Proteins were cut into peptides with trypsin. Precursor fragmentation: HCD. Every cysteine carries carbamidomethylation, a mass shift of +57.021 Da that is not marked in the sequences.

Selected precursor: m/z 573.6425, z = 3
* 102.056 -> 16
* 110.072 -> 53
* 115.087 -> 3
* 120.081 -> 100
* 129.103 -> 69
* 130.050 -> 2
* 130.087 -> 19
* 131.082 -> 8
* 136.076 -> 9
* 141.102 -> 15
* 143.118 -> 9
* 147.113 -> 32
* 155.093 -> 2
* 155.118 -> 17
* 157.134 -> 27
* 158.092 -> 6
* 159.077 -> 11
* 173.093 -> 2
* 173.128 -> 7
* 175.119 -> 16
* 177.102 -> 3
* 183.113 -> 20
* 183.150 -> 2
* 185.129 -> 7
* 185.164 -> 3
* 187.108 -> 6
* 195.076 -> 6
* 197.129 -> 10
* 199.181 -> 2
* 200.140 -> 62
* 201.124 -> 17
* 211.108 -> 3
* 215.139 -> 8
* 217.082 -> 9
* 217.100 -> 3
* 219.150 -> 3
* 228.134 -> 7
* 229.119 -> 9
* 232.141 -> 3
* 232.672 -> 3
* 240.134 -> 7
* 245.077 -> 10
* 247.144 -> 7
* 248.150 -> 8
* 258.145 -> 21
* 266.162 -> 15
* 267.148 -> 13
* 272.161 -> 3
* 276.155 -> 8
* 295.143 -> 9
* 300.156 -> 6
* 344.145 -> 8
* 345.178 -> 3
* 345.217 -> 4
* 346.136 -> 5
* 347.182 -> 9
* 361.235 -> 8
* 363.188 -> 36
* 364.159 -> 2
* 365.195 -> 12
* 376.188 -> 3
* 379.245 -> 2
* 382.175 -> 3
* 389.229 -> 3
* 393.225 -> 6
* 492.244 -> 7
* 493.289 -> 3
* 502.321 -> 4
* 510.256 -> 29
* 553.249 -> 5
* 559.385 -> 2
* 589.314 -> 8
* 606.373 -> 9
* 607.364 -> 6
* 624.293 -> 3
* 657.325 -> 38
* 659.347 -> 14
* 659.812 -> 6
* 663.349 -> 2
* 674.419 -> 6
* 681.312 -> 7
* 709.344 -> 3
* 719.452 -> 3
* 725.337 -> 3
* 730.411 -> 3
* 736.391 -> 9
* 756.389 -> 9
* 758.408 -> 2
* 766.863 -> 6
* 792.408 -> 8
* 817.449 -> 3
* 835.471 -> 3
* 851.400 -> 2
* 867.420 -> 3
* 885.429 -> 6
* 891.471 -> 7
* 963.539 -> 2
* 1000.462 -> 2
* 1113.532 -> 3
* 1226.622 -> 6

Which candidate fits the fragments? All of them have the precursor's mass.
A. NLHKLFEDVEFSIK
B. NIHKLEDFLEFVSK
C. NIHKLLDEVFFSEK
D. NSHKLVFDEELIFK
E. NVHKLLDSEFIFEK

NIHKLLDEVFFSEK (C). Matched b and y ions by option: 8 for A, 8 for B, 17 for C, 1 for D and 2 for E.

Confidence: 0.99
Explained peaks:
immonium E 102.056
immonium H 110.072
immonium F 120.081
y1-H2O 129.103
y1-NH3 130.087
y1 147.113
y3-H2O^2 173.093
a2 200.140
internal-LD-CO 201.124
b2-NH3 211.108
internal-SE 217.082
b2 228.134
internal-LD 229.119
internal-DE 245.077
b4^2 247.144
y2-H2O 258.145
internal-HK 266.162
internal-FF-CO 267.148
y2 276.155
internal-FF 295.143
internal-DEV 344.145
y3-H2O 345.178
b3-H2O 347.182
y3 363.188
b3 365.195
internal-EVF 376.188
internal-IHK 379.245
internal-FFS 382.175
y4-H2O 492.244
b4 493.289
y4 510.256
b5 606.373
y5 657.325
b6 719.452
y6 756.389
b7-NH3 817.449
y7-H2O 867.420
y7 885.429
b8 963.539
y8 1000.462
y9 1113.532
y10 1226.622